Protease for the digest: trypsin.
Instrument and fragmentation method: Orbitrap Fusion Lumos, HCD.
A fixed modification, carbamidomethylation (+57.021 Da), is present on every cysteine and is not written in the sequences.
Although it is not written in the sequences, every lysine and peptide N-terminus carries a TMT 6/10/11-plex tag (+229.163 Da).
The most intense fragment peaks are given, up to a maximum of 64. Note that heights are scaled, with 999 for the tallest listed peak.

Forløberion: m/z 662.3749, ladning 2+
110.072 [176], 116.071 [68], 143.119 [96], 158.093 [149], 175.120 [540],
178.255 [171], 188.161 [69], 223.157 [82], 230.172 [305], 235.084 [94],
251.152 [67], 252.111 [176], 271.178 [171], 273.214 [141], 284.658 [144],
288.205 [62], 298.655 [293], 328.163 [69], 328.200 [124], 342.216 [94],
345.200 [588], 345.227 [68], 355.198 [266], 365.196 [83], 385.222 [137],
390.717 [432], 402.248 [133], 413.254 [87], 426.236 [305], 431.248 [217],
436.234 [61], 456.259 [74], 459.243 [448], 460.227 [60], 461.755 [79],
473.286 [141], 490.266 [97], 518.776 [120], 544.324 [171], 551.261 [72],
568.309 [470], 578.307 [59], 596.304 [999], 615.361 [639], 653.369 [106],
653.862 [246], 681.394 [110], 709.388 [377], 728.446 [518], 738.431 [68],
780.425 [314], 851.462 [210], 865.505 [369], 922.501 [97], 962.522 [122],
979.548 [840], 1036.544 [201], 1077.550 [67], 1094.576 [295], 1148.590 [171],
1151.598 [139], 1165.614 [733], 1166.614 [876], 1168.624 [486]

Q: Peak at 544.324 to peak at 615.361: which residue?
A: The peaks are 71.037 apart, matching alanine (A) with residue mass 71.037.

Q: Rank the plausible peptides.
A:
1. DNHIAAAGGIR, 99%

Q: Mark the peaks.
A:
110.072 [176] imm H, 116.071 [68] ?, 143.119 [96] ?, 158.093 [149] y1-NH3, 175.120 [540] y1,
178.255 [171] ?, 188.161 [69] ?, 223.157 [82] HI-CO internal, 230.172 [305] whole tag, 235.084 [94] ?,
251.152 [67] HI internal, 252.111 [176] NH internal, 271.178 [171] y2-NH3, 273.214 [141] ?, 284.658 [144] ?,
288.205 [62] y2, 298.655 [293] ?, 328.163 [69] ?, 328.200 [124] y3-NH3, 342.216 [94] ?,
345.200 [588] b1, 345.227 [68] y3, 355.198 [266] ?, 365.196 [83] NHI internal, 385.222 [137] y4-NH3,
390.717 [432] b5^2, 402.248 [133] y4, 413.254 [87] ?, 426.236 [305] b6^2, 431.248 [217] a2,
436.234 [61] NHIA internal, 456.259 [74] y5-NH3, 459.243 [448] b2, 460.227 [60] ?, 461.755 [79] b7^2,
473.286 [141] y5, 490.266 [97] b8^2, 518.776 [120] b9^2, 544.324 [171] y6, 551.261 [72] ?,
568.309 [470] a3, 578.307 [59] ?, 596.304 [999] b3, 615.361 [639] y7, 653.369 [106] precursor-H2O^2,
653.862 [246] precursor-NH3^2, 681.394 [110] a4, 709.388 [377] b4, 728.446 [518] y8, 738.431 [68] ?,
780.425 [314] b5, 851.462 [210] b6, 865.505 [369] y9, 922.501 [97] b7, 962.522 [122] y10-NH3,
979.548 [840] y10, 1036.544 [201] b9, 1077.550 [67] ?, 1094.576 [295] ?, 1148.590 [171] ?,
1151.598 [139] ?, 1165.614 [733] ?, 1166.614 [876] ?, 1168.624 [486] ?

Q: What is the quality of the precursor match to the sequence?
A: The calculated m/z comes out at 662.3702, for an error of +7.1 ppm.

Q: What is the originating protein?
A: Probable nicotinate-nucleotide pyrophosphorylase [carboxylating] (Dhaf_0158, B8FZE3), residues 165 to 175.

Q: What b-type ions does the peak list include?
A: b1, b2, b3, b4, b5, b6, b7, b8 and b9.

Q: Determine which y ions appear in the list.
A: y1, y2, y3, y4, y5, y6, y7, y8, y9 and y10.